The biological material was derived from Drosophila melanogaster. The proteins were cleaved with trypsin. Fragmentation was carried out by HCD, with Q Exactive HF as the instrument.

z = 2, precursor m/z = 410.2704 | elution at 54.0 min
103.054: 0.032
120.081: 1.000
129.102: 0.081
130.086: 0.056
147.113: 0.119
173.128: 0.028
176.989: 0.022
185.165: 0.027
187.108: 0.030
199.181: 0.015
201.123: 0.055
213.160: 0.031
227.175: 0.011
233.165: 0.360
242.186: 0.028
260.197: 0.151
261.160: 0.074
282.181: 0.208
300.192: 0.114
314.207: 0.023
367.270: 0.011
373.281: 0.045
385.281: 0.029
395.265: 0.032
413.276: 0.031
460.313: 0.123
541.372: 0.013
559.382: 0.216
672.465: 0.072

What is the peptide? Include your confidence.
FLVSLLK - confident, 98%

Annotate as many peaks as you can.
- 120.08: imm F
- 129.10: y1-H2O
- 130.09: y1-NH3
- 147.11: y1
- 173.13: internal-SL-CO
- 185.17: internal-LV-CO
- 187.11: internal-VS
- 199.18: internal-LL-CO
- 201.12: internal-SL
- 213.16: internal-LV
- 227.18: internal-LL
- 233.17: a2
- 242.19: y2-H2O
- 260.20: y2
- 261.16: b2
- 282.18: internal-LVS-H2O
- 300.19: internal-LVS
- 314.21: internal-SLL
- 373.28: y3
- 413.28: internal-LVSL
- 460.31: y4
- 541.37: y5-H2O
- 559.38: y5
- 672.47: y6

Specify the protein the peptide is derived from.
Large ribosomal subunit protein uL1 (RpL10Ab, Q9VTP4), residues 189 to 195 (shared; other genes: 1).

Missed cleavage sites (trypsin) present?
Missed sites: 0.

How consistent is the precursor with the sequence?
By calculation the m/z is 410.2706, which means an error of -0.4 ppm.